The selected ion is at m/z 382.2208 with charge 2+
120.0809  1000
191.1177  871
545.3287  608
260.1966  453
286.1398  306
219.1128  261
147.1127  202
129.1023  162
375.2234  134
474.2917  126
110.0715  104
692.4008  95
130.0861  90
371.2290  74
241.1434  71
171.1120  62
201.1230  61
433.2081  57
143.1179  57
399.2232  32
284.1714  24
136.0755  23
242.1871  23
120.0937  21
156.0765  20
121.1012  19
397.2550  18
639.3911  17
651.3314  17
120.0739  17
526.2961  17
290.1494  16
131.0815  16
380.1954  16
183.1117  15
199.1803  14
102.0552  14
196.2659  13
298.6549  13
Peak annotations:
m/z 147.1127: y1
m/z 260.1966: y2
m/z 375.2234: y3
m/z 474.2917: y4
m/z 545.3287: y5
m/z 692.4008: y6
m/z 219.1128: b2
m/z 290.1494: b3
m/z 129.1023: y1-H2O
m/z 130.0861: y1-NH3
m/z 242.1871: y2-H2O
m/z 191.1177: a2
m/z 143.1179: int. AV-CO
m/z 171.1120: int. AV
m/z 286.1398: int. AVD
m/z 399.2232: int. AVDI
m/z 433.2081: int. FAVD
m/z 120.0809: immonium F
First choice: AFAVDIK
How sure: high, 99%
Chemical formula: C36H58N8O10
Explained intensity: 88%
Backbone bonds with an ion: 6 of 6
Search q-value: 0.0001
Protein: SH2 domain-containing adapter protein F (SHF, Q7M4L6)
Protein's organism: Homo sapiens
Measured neutral mass: 762.427 Da
Order not fixed by the main ion series: none

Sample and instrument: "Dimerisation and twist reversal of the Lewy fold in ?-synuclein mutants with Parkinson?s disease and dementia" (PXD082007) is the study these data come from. Organism of origin: Homo sapiens. The protease used was trypsin. The fragments were produced by HCD.